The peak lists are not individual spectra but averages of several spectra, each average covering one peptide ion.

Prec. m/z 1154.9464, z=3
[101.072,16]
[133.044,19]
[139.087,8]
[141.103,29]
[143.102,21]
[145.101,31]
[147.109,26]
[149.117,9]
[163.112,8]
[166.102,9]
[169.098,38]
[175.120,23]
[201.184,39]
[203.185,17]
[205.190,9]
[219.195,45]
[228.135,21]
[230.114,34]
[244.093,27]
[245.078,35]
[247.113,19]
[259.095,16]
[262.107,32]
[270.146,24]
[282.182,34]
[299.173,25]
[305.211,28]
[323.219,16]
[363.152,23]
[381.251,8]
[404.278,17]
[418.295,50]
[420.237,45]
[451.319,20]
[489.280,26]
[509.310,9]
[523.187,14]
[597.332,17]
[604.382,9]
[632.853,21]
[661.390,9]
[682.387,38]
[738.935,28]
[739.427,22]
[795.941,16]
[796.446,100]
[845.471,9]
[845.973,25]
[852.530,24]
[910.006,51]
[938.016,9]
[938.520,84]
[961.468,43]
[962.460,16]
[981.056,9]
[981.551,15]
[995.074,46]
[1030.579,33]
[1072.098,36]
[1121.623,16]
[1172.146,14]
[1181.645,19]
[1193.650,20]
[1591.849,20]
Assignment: (itraq8)-DK(itraq8)PEDAVLDVQGIATVTPAIVQAC(cam)TQD (almost certain, 99%)
Modified residues: an iTRAQ 8-plex tag on the N-terminus, an iTRAQ 8-plex tag on K2 and carbamidomethylation on C24
Formula: C135[13C]14H248N38[15N]2O51S
Monoisotopic mass: 3461.8173 Da
Intensity explained: 65%
Bond coverage: 15 of 26
Organism: Escherichia coli
Order not fixed by the main ion series: P3-D5, T15-A23, Q26-D27
Assigned peaks: 101.072 imm Q; 133.044 imm C(cam); 141.103 int PA-CO; 169.098 int PA; 228.135 int VQ; 230.114 int TQ; 244.093 y2-H2O; 245.078 y2-NH3; 262.107 y2; 270.146 int TPA; 282.182 int PAI; 299.173 int QGI; 305.211 cleaved tag; 363.152 y3; 381.251 int PAIV; 420.237 b1; 509.310 int PAIVQ; 523.187 y4; 597.332 b5^2; 632.853 b6^2; 682.387 b7^2; 738.935 b8^2; 739.427 b8^2+i; 796.446 b9^2; 845.973 b10^2; 852.530 b2; 910.006 b11^2; 938.520 b12^2; 995.074 b13^2; 1030.579 b14^2; 1072.098 b15-H2O^2; 1121.623 b16-H2O^2; 1172.146 b17-H2O^2; 1193.650 b5; 1591.849 b9

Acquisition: The sample was taken from Escherichia coli. These are HCD spectra.